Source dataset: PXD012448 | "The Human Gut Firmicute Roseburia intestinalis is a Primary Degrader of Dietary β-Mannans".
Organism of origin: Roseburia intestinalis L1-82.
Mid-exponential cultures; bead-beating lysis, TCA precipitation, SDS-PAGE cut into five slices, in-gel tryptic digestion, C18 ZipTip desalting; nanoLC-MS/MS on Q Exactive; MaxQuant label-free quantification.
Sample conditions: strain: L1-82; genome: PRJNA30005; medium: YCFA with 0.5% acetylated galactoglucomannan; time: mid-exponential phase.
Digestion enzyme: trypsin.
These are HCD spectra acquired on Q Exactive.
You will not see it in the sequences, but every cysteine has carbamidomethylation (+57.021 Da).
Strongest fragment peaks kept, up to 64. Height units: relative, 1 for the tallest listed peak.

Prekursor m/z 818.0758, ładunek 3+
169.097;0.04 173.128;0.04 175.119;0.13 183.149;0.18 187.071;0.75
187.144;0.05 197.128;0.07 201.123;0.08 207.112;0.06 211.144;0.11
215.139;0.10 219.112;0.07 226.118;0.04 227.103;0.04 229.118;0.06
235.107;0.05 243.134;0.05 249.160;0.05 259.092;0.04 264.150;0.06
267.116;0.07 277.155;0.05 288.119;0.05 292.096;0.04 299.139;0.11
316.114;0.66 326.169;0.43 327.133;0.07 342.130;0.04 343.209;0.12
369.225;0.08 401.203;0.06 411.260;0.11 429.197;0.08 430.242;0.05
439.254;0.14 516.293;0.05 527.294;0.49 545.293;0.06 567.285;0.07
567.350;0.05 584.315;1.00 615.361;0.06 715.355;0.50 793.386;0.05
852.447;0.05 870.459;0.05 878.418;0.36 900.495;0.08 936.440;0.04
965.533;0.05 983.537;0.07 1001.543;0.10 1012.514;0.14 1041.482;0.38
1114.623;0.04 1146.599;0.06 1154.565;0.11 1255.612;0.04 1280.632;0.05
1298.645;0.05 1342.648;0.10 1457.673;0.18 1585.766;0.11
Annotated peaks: 169.097 = internal PA | 175.119 = y1 | 183.149 = internal LP-CO | 187.071 = b2 | 187.144 = internal TI-CO | 197.128 = internal TI-H2O | 201.123 = internal ID-CO | 207.112 = y4-NH3++ | 211.144 = internal LP | 215.139 = internal TI | 229.118 = internal ID | 243.134 = internal EL | 249.160 = internal IY-CO | 259.092 = internal EE | 264.150 = y5++ | 277.155 = internal IY | 288.119 = a3 | 299.139 = internal YY-CO | 316.114 = b3 | 326.169 = internal PID | 327.133 = internal YY | 343.209 = y3 | 401.203 = a4 | 429.197 = b4 | 430.242 = y4 | 439.254 = internal LPID | 527.294 = y5 | 567.285 = y6-NH3 | 567.350 = internal PIDIK | 584.315 = y6 | 715.355 = y7 | 793.386 = y14++ | 878.418 = y8 | 1012.514 = y18++ | 1041.482 = y9 | 1154.565 = y10 | 1255.612 = y11 | 1280.632 = b12-H2O | 1298.645 = b12 | 1342.648 = y12 | 1457.673 = y13 | 1585.766 = y14
Plausible peptides:
1. GEELPIDIKDSTIYYMGPSPAR [firm]
Modified residues: none
Formula: C109H170N26O36S
Calculated mass: 2451.1992 Da
Precursor mass error: +2.6 ppm
Matched intensity: 85%
Bonds covered: 16 of 21
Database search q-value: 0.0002